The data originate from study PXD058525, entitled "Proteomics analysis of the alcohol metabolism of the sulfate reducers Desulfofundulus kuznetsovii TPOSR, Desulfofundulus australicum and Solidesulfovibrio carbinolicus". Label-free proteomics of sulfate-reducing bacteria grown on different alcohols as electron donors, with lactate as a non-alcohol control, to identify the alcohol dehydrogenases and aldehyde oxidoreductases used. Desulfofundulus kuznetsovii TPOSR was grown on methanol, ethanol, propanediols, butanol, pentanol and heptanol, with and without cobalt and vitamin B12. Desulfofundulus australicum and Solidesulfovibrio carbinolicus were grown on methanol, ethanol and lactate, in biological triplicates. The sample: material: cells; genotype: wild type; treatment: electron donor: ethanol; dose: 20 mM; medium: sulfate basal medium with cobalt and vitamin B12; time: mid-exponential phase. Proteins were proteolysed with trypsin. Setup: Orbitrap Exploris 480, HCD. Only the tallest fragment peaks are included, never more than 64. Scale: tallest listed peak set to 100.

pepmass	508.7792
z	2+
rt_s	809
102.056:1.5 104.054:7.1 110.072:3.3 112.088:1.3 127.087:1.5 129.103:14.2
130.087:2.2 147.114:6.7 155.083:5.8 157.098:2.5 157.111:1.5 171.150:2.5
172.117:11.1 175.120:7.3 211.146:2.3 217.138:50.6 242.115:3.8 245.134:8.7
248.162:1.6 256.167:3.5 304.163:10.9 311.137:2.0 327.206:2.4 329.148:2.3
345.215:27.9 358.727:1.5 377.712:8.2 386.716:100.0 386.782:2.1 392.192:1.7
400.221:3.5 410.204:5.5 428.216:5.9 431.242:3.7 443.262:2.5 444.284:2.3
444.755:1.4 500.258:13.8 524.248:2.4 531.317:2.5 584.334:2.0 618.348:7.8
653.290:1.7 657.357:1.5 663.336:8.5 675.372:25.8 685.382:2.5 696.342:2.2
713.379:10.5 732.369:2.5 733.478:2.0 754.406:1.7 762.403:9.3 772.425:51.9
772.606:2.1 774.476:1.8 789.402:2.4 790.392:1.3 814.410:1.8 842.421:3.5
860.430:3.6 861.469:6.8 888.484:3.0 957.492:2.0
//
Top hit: MLPGSSVPTK
Assignment confidence: 99%
Formula: C44H77N11O14S; Precursor error: +6.5 ppm; Intensity explained: 69%; From protein: Pyruvoyl-dependent arginine decarboxylase AaxB (C3Y92_11240, A0A4V0YQW9); Observed mass: 1015.544 Da
Assigned peaks:
386.716 → y8^2
772.425 → y8
217.138 → a2
345.215 → y3
675.372 → y7
129.103 → y1-H2O
245.134 → b2
377.712 → y8-H2O^2
618.348 → y6
104.054 → immonium M
147.114 → y1
428.216 → internal PGSSV
155.083 → internal PG
242.115 → internal PGS
531.317 → y5
443.262 → y9^2
327.206 → y3-H2O
444.284 → y4
211.146 → internal LP
329.148 → internal PGSS
130.087 → y1-NH3
248.162 → y2
127.087 → internal PG-CO
657.357 → y7-H2O